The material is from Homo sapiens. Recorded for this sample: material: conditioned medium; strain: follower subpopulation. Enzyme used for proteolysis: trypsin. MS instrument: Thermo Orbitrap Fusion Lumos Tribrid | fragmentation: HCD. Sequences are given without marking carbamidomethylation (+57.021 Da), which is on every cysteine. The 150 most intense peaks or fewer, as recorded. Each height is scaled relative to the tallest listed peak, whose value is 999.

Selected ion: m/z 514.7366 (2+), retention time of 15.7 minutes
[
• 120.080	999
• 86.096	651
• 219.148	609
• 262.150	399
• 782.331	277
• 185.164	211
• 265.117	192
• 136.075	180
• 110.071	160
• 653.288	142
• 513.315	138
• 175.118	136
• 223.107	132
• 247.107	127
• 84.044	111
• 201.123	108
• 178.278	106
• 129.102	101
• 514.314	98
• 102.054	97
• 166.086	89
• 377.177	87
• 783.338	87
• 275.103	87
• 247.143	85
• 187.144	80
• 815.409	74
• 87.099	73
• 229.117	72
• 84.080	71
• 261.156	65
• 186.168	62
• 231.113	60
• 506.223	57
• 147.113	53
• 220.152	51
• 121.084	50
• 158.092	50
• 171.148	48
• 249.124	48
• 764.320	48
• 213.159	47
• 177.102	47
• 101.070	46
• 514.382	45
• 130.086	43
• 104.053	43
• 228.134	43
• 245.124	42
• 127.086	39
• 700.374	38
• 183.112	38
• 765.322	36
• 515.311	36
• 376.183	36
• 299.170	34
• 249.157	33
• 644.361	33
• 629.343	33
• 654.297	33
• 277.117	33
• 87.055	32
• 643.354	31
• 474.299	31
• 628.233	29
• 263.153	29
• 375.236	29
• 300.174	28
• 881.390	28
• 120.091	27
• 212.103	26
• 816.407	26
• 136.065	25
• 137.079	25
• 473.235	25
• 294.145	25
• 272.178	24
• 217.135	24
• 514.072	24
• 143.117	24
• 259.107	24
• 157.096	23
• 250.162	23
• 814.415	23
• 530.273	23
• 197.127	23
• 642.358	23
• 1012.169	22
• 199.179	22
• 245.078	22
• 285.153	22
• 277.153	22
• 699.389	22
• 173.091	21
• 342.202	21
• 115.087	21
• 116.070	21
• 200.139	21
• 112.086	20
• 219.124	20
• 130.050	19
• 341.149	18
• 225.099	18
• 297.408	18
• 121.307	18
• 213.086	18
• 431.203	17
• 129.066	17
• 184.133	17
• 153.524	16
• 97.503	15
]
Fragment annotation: 175.118 [y(1)], 262.150 [y(2)], 377.177 [y(3)], 506.223 [y(4)], 653.288 [y(5)], 782.331 [y(6)], 881.390 [y(7)], 247.143 [b(2)], 376.183 [b(3)], 158.092 [y(1)-NH3], 245.124 [y(2)-NH3], 764.320 [y(6)-H2O], 219.148 [a(2)], 201.123 [int. VE-CO], 229.117 [int. VE], 245.078 [int. ED], 249.124 [int. EF-CO], 259.107 [int. EF-H2O], 277.117 [int. EF], 84.044 [E-H2O immonium], 102.054 [E immonium], 112.086 [R-NH3 immonium], 120.080 [F immonium], 121.084 [F immonium iso1], 220.152 [a(2) iso1], 263.153 [y(2) iso1], 654.297 [y(5) iso1], 765.322 [y(6)-H2O iso1], 783.338 [y(6) iso1]
Call: FVEFEDSR (high)
Chemical formula: C46H65N11O16; Explained intensity: 46%; From protein: Serine/arginine-rich splicing factor 6 (SRSF6, Q13247); Organism: Homo sapiens; Neutral mass: 1027.459 Da; Residues the ladder does not order: none